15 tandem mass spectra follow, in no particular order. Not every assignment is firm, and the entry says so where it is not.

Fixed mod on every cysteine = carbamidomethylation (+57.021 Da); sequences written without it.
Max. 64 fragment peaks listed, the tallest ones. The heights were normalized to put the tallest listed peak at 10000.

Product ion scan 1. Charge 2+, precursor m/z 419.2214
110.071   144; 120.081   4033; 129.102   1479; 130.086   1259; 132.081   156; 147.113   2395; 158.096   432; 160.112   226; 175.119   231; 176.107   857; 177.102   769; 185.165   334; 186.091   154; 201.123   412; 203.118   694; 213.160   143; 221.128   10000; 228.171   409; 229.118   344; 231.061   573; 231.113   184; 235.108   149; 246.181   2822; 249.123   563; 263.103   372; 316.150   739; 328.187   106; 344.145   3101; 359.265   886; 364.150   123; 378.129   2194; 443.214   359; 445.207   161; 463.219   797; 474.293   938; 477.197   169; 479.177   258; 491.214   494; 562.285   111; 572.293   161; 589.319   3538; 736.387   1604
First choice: TFDDIVK (0.95)
Theoretical neutral mass: 836.4280 Da
Peak identities:
110.071   144 unassigned; 120.081   4033 immonium F; 129.102   1479 y1-H2O; 130.086   1259 y1-NH3; 132.081   156 unassigned; 147.113   2395 y1; 158.096   432 unassigned; 160.112   226 unassigned; 175.119   231 unassigned; 176.107   857 unassigned; 177.102   769 unassigned; 185.165   334 internal IV-CO; 186.091   154 unassigned; 201.123   412 internal DI-CO; 203.118   694 unassigned; 213.160   143 internal IV; 221.128   10000 a2; 228.171   409 y2-H2O; 229.118   344 internal DI; 231.061   573 internal DD; 231.113   184 b2-H2O; 235.108   149 internal FD-CO; 246.181   2822 y2; 249.123   563 b2; 263.103   372 internal FD; 316.150   739 unassigned; 328.187   106 internal DIV; 344.145   3101 internal DDI; 359.265   886 y3; 364.150   123 b3; 378.129   2194 internal FDD; 443.214   359 internal DDIV; 445.207   161 unassigned; 463.219   797 unassigned; 474.293   938 y4; 477.197   169 unassigned; 479.177   258 b4; 491.214   494 internal FDDI; 562.285   111 unassigned; 572.293   161 y5-NH3; 589.319   3538 y5; 736.387   1604 y6

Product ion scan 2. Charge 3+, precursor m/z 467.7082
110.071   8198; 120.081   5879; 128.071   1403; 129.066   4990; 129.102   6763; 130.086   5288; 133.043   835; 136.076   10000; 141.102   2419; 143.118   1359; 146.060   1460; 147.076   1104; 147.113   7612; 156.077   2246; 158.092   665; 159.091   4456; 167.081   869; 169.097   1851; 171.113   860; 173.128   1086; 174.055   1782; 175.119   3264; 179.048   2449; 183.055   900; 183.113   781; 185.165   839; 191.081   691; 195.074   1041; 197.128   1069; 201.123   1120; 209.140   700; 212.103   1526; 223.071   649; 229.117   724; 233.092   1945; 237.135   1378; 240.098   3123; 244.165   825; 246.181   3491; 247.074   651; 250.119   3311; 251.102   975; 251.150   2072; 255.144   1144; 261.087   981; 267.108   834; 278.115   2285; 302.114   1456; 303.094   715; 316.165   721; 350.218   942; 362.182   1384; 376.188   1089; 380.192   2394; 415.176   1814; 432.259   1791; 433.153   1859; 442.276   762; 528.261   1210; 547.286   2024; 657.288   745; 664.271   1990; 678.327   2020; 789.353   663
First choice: unassigned

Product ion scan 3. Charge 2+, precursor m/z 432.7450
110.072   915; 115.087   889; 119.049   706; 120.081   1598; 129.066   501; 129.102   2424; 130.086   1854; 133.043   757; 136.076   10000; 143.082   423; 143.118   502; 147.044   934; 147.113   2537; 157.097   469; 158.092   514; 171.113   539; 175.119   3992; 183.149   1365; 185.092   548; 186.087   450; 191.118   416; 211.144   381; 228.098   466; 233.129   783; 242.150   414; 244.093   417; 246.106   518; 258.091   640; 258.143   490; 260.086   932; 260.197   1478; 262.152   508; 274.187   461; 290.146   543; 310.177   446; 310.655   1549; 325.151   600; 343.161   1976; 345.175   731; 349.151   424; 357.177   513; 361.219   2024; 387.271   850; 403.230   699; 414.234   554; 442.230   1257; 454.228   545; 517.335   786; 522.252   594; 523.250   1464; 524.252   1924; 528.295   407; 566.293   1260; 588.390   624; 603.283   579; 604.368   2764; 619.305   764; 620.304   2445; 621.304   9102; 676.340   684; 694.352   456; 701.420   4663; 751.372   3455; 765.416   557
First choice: YPSSAVLK (0.90)
Theoretical neutral mass: 863.4753 Da
Peak identities:
110.072   915 unassigned; 115.087   889 unassigned; 119.049   706 unassigned; 120.081   1598 unassigned; 129.066   501 unassigned; 129.102   2424 y1-H2O; 130.086   1854 y1-NH3; 133.043   757 unassigned; 136.076   10000 immonium Y; 143.082   423 unassigned; 143.118   502 unassigned; 147.044   934 unassigned; 147.113   2537 y1; 157.097   469 unassigned; 158.092   514 unassigned; 171.113   539 unassigned; 175.119   3992 unassigned; 183.149   1365 unassigned; 185.092   548 unassigned; 186.087   450 unassigned; 191.118   416 unassigned; 211.144   381 unassigned; 228.098   466 internal SSA-H2O; 233.129   783 a2; 242.150   414 unassigned; 244.093   417 unassigned; 246.106   518 internal SSA; 258.091   640 unassigned; 258.143   490 internal SAV; 260.086   932 unassigned; 260.197   1478 y2; 262.152   508 unassigned; 274.187   461 unassigned; 290.146   543 unassigned; 310.177   446 unassigned; 310.655   1549 unassigned; 325.151   600 unassigned; 343.161   1976 internal PSSA; 345.175   731 internal SSAV; 349.151   424 unassigned; 357.177   513 unassigned; 361.219   2024 unassigned; 387.271   850 unassigned; 403.230   699 unassigned; 414.234   554 unassigned; 442.230   1257 internal PSSAV; 454.228   545 unassigned; 517.335   786 y5; 522.252   594 unassigned; 523.250   1464 unassigned; 524.252   1924 unassigned; 528.295   407 unassigned; 566.293   1260 unassigned; 588.390   624 unassigned; 603.283   579 unassigned; 604.368   2764 y6; 619.305   764 unassigned; 620.304   2445 unassigned; 621.304   9102 unassigned; 676.340   684 unassigned; 694.352   456 unassigned; 701.420   4663 y7; 751.372   3455 unassigned; 765.416   557 unassigned

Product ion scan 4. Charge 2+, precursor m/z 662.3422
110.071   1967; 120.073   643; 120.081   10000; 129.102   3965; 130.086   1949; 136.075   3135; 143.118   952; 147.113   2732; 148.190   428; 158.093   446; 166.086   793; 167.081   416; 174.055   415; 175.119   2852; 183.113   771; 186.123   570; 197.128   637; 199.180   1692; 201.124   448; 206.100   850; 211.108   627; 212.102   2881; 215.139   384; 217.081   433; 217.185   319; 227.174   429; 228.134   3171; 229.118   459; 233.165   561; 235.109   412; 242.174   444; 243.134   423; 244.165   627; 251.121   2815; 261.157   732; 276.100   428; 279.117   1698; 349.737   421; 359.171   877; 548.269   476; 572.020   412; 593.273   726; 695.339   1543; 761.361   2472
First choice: no confident match

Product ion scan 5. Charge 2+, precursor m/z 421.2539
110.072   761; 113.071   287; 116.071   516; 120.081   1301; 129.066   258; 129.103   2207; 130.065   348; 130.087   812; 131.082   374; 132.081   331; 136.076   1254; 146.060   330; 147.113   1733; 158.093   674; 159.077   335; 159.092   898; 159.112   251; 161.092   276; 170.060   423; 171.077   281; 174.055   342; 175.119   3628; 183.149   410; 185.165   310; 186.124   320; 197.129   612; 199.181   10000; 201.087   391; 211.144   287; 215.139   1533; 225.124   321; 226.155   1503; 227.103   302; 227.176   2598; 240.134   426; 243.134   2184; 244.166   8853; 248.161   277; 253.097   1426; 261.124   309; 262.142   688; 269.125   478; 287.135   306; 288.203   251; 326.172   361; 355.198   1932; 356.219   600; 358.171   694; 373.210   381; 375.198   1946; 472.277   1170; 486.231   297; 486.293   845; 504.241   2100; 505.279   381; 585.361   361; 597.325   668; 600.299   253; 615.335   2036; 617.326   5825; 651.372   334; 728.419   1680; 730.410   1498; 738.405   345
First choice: ILEIEPK (0.85); alternatively LLELEPK (0.15)
The I/L forms fit the peaks equally well.
Theoretical neutral mass: 840.4957 Da
Peak identities, assuming the first:
110.072   761 unassigned; 113.071   287 unassigned; 116.071   516 unassigned; 120.081   1301 unassigned; 129.066   258 unassigned; 129.103   2207 y1-H2O; 130.065   348 unassigned; 130.087   812 y1-NH3; 131.082   374 unassigned; 132.081   331 unassigned; 136.076   1254 unassigned; 146.060   330 unassigned; 147.113   1733 y1; 158.093   674 unassigned; 159.077   335 unassigned; 159.092   898 unassigned; 159.112   251 unassigned; 161.092   276 unassigned; 170.060   423 unassigned; 171.077   281 unassigned; 174.055   342 unassigned; 175.119   3628 unassigned; 183.149   410 unassigned; 185.165   310 unassigned; 186.124   320 unassigned; 197.129   612 unassigned; 199.181   10000 a2; 201.087   391 unassigned; 211.144   287 unassigned; 215.139   1533 internal LE-CO; 225.124   321 internal LE-H2O; 226.155   1503 y2-H2O; 227.103   302 internal EP; 227.176   2598 b2; 240.134   426 unassigned; 243.134   2184 internal LE; 244.166   8853 y2; 248.161   277 unassigned; 253.097   1426 unassigned; 261.124   309 unassigned; 262.142   688 unassigned; 269.125   478 unassigned; 287.135   306 unassigned; 288.203   251 unassigned; 326.172   361 unassigned; 355.198   1932 y3-H2O; 356.219   600 b3; 358.171   694 unassigned; 373.210   381 y3; 375.198   1946 unassigned; 472.277   1170 unassigned; 486.231   297 unassigned; 486.293   845 y4; 504.241   2100 unassigned; 505.279   381 unassigned; 585.361   361 unassigned; 597.325   668 y5-H2O; 600.299   253 unassigned; 615.335   2036 y5; 617.326   5825 unassigned; 651.372   334 unassigned; 728.419   1680 y6; 730.410   1498 unassigned; 738.405   345 unassigned

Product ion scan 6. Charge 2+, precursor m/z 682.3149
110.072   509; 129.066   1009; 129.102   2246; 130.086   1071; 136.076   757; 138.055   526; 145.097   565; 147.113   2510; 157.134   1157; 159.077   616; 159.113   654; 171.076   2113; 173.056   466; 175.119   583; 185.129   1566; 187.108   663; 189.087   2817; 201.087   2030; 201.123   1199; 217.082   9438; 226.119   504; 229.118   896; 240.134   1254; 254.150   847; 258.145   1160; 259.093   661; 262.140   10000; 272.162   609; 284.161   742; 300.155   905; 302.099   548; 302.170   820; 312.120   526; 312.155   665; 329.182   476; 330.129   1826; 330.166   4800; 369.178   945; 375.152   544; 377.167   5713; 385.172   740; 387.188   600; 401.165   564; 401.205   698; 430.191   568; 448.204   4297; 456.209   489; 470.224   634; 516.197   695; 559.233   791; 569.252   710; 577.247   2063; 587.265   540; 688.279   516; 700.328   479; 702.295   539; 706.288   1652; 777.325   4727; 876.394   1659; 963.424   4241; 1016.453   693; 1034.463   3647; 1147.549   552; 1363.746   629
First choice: no reliable match

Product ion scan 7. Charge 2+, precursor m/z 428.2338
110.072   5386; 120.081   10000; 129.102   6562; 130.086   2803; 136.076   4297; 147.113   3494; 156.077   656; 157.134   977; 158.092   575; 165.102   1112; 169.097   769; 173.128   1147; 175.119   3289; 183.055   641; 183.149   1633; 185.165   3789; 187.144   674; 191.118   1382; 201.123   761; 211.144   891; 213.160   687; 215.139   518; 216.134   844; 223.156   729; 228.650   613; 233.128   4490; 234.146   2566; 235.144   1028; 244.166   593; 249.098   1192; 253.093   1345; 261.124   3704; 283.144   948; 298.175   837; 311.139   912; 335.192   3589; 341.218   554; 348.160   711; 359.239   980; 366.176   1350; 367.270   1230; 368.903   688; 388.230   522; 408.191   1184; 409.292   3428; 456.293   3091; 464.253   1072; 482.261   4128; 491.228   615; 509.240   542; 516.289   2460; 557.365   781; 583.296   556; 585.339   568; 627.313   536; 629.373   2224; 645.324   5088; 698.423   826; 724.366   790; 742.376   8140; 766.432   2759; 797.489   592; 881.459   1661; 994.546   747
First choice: LPYFTSK (0.98)
Theoretical neutral mass: 854.4538 Da
Peak identities:
110.072   5386 unassigned; 120.081   10000 immonium F; 129.102   6562 y1-H2O; 130.086   2803 y1-NH3; 136.076   4297 immonium Y; 147.113   3494 y1; 156.077   656 unassigned; 157.134   977 unassigned; 158.092   575 unassigned; 165.102   1112 unassigned; 169.097   769 unassigned; 173.128   1147 unassigned; 175.119   3289 unassigned; 183.055   641 unassigned; 183.149   1633 a2; 185.165   3789 unassigned; 187.144   674 unassigned; 191.118   1382 unassigned; 201.123   761 unassigned; 211.144   891 b2; 213.160   687 unassigned; 215.139   518 unassigned; 216.134   844 y2-H2O; 223.156   729 unassigned; 228.650   613 unassigned; 233.128   4490 internal PY-CO; 234.146   2566 y2; 235.144   1028 unassigned; 244.166   593 unassigned; 249.098   1192 unassigned; 253.093   1345 unassigned; 261.124   3704 internal PY; 283.144   948 internal YF-CO; 298.175   837 unassigned; 311.139   912 internal YF; 335.192   3589 y3; 341.218   554 unassigned; 348.160   711 unassigned; 359.239   980 unassigned; 366.176   1350 unassigned; 367.270   1230 unassigned; 368.903   688 unassigned; 388.230   522 unassigned; 408.191   1184 internal PYF; 409.292   3428 unassigned; 456.293   3091 unassigned; 464.253   1072 y4-H2O; 482.261   4128 y4; 491.228   615 unassigned; 509.240   542 internal PYFT; 516.289   2460 unassigned; 557.365   781 unassigned; 583.296   556 unassigned; 585.339   568 unassigned; 627.313   536 y5-H2O; 629.373   2224 unassigned; 645.324   5088 y5; 698.423   826 unassigned; 724.366   790 y6-H2O; 742.376   8140 y6; 766.432   2759 unassigned; 797.489   592 unassigned; 881.459   1661 unassigned; 994.546   747 unassigned

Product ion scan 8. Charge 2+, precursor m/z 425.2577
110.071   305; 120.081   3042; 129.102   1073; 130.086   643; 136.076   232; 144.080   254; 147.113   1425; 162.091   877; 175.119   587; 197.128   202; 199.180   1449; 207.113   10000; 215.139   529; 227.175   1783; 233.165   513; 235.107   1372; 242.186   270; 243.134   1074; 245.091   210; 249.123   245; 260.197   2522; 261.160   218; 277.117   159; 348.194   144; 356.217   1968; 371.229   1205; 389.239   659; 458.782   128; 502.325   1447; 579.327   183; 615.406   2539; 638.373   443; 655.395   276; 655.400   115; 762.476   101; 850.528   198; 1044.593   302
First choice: SFLLEIK (0.45); alternatively SFILEIK (0.45)
The I/L forms fit the peaks equally well.
Peak identities, assuming the first:
110.071   305 unassigned; 120.081   3042 immonium F; 129.102   1073 y1-H2O; 130.086   643 y1-NH3; 136.076   232 unassigned; 144.080   254 unassigned; 147.113   1425 y1; 162.091   877 unassigned; 175.119   587 unassigned; 197.128   202 unassigned; 199.180   1449 internal LL-CO; 207.113   10000 a2; 215.139   529 internal LE-CO; 227.175   1783 internal LL; 233.165   513 internal FL-CO; 235.107   1372 b2; 242.186   270 y2-H2O; 243.134   1074 internal LE; 245.091   210 unassigned; 249.123   245 unassigned; 260.197   2522 y2; 261.160   218 internal FL; 277.117   159 unassigned; 348.194   144 b3; 356.217   1968 internal LLE; 371.229   1205 y3-H2O; 389.239   659 y3; 458.782   128 unassigned; 502.325   1447 y4; 579.327   183 unassigned; 615.406   2539 y5; 638.373   443 unassigned; 655.395   276 unassigned; 655.400   115 unassigned; 762.476   101 y6; 850.528   198 unassigned; 1044.593   302 unassigned

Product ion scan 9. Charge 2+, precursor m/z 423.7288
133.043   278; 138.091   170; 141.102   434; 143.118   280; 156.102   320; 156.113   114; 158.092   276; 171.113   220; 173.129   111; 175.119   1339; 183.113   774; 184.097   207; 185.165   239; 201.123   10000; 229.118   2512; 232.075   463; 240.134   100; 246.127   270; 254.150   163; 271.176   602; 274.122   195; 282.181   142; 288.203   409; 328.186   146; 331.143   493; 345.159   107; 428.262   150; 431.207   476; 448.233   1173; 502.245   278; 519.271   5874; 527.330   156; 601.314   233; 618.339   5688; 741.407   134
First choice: DLVACLR (0.85); alternatively other (0.15)
Theoretical neutral mass: 845.4429 Da
Peak identities:
133.043   278 immonium C(cam); 138.091   170 unassigned; 141.102   434 unassigned; 143.118   280 internal VA-CO; 156.102   320 unassigned; 156.113   114 unassigned; 158.092   276 y1-NH3; 171.113   220 internal VA; 173.129   111 unassigned; 175.119   1339 y1; 183.113   774 unassigned; 184.097   207 unassigned; 185.165   239 unassigned; 201.123   10000 a2; 229.118   2512 b2; 232.075   463 internal AC; 240.134   100 unassigned; 246.127   270 internal CL-CO; 254.150   163 unassigned; 271.176   602 y2-NH3; 274.122   195 internal CL; 282.181   142 unassigned; 288.203   409 y2; 328.186   146 b3; 331.143   493 internal VAC; 345.159   107 internal ACL; 428.262   150 unassigned; 431.207   476 y3-NH3; 448.233   1173 y3; 502.245   278 y4-NH3; 519.271   5874 y4; 527.330   156 unassigned; 601.314   233 y5-NH3; 618.339   5688 y5; 741.407   134 unassigned

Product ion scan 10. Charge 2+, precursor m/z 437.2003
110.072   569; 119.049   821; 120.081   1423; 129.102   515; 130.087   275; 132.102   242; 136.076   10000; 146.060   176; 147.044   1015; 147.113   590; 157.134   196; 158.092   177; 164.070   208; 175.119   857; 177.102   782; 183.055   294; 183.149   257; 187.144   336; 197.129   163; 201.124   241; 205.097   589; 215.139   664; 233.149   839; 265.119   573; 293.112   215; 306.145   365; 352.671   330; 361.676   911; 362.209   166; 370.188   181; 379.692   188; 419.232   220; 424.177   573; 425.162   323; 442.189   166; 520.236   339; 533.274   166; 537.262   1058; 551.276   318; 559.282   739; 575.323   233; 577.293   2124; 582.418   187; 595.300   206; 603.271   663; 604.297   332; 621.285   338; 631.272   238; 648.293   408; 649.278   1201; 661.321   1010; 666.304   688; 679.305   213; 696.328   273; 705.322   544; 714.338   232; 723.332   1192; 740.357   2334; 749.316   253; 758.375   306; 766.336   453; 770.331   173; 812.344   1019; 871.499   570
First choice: not identified

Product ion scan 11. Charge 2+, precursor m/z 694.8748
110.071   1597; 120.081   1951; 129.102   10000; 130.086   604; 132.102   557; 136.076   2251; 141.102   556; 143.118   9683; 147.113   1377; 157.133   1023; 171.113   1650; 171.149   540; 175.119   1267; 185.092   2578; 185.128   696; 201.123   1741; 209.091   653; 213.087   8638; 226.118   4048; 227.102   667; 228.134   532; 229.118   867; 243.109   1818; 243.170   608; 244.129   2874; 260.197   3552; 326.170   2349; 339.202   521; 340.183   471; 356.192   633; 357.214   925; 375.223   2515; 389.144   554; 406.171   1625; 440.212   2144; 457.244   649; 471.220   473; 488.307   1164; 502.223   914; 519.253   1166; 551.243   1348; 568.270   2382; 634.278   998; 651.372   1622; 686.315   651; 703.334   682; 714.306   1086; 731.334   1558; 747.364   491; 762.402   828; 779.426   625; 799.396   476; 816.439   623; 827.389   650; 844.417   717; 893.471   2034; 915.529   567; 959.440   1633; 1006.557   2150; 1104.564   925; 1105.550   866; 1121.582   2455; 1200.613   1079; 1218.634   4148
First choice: unidentified

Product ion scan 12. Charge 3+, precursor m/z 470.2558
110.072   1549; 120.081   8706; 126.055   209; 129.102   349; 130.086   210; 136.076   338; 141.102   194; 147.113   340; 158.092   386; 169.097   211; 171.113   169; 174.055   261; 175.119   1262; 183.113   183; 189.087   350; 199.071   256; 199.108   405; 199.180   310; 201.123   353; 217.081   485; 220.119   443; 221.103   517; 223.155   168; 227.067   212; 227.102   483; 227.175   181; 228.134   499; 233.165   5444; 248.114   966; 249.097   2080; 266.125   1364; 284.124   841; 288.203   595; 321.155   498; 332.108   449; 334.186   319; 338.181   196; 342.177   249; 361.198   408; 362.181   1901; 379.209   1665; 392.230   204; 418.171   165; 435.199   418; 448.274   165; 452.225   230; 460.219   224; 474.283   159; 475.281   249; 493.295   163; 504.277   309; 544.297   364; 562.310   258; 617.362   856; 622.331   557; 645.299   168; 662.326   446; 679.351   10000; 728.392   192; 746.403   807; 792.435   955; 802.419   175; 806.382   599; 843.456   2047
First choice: none found

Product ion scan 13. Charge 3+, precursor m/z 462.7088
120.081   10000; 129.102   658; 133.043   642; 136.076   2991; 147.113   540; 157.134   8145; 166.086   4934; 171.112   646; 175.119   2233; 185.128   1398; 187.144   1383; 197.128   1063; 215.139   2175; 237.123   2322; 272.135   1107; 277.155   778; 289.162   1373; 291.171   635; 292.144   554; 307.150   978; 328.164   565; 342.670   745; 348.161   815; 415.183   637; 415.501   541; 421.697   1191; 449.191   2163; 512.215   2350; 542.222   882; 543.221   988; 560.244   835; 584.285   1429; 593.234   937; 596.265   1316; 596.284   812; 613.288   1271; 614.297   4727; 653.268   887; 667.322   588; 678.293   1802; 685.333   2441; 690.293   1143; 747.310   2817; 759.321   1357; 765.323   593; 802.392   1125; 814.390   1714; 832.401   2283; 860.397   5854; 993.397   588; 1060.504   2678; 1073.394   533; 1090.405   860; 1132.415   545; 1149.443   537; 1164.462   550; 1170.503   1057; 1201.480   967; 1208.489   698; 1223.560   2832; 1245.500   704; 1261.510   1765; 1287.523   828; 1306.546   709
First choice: no peptide assigned

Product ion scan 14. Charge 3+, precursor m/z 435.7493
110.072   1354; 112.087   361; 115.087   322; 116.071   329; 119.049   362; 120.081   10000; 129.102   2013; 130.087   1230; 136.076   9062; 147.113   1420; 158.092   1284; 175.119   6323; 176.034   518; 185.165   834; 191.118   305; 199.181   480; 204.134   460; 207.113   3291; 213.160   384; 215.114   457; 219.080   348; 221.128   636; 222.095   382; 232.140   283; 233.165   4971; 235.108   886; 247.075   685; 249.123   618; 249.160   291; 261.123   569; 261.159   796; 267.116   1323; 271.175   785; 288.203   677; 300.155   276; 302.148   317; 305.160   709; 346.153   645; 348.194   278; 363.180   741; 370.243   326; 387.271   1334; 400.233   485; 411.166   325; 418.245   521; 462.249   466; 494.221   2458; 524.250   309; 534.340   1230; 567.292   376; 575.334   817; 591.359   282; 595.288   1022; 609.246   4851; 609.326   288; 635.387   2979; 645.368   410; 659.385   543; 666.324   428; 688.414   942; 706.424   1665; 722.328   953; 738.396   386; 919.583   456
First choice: unknown

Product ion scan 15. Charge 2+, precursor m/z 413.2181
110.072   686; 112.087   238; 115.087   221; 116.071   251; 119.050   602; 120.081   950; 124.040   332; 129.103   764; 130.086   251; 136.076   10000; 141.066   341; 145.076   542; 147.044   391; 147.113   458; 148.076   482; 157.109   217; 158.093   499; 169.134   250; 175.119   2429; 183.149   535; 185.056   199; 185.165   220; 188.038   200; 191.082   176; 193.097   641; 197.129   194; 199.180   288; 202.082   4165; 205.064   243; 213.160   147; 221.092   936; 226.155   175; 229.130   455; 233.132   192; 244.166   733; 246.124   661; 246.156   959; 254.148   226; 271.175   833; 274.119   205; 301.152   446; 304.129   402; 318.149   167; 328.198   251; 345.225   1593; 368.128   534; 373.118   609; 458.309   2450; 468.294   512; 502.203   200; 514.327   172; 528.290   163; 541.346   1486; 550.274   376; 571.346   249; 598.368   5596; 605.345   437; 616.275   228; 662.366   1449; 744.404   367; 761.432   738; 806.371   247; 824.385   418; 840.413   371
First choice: YGM[Oxidation]LVAR (0.98)
Theoretical neutral mass: 824.4215 Da
Peak identities:
110.072   686 unassigned; 112.087   238 immonium R-NH3; 115.087   221 unassigned; 116.071   251 unassigned; 119.050   602 unassigned; 120.081   950 unassigned; 124.040   332 unassigned; 129.103   764 unassigned; 130.086   251 unassigned; 136.076   10000 immonium Y; 141.066   341 unassigned; 145.076   542 unassigned; 147.044   391 unassigned; 147.113   458 unassigned; 148.076   482 unassigned; 157.109   217 y1-H2O; 158.093   499 y1-NH3; 169.134   250 unassigned; 175.119   2429 y1; 183.149   535 unassigned; 185.056   199 unassigned; 185.165   220 internal LV-CO; 188.038   200 unassigned; 191.082   176 unassigned; 193.097   641 a2; 197.129   194 unassigned; 199.180   288 unassigned; 202.082   4165 unassigned; 205.064   243 internal GM[Oxidation]; 213.160   147 internal LV; 221.092   936 b2; 226.155   175 unassigned; 229.130   455 y2-NH3; 233.132   192 unassigned; 244.166   733 unassigned; 246.124   661 unassigned; 246.156   959 y2; 254.148   226 unassigned; 271.175   833 unassigned; 274.119   205 unassigned; 301.152   446 unassigned; 304.129   402 b3-CH4SO; 318.149   167 internal GM[Oxidation]L; 328.198   251 y3-NH3; 345.225   1593 y3; 368.128   534 b3; 373.118   609 unassigned; 458.309   2450 y4; 468.294   512 unassigned; 502.203   200 unassigned; 514.327   172 unassigned; 528.290   163 unassigned; 541.346   1486 y5-CH4SO; 550.274   376 unassigned; 571.346   249 unassigned; 598.368   5596 y6-CH4SO; 605.345   437 y5; 616.275   228 unassigned; 662.366   1449 y6; 744.404   367 unassigned; 761.432   738 unassigned; 806.371   247 unassigned; 824.385   418 unassigned; 840.413   371 unassigned

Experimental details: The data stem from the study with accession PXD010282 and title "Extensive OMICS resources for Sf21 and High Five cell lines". The study's record names Spodoptera frugiperda and Trichoplusia ni. Proteins were subjected to digestion with trypsin. The software merged each recognised isotope cluster into one peak at charge 1.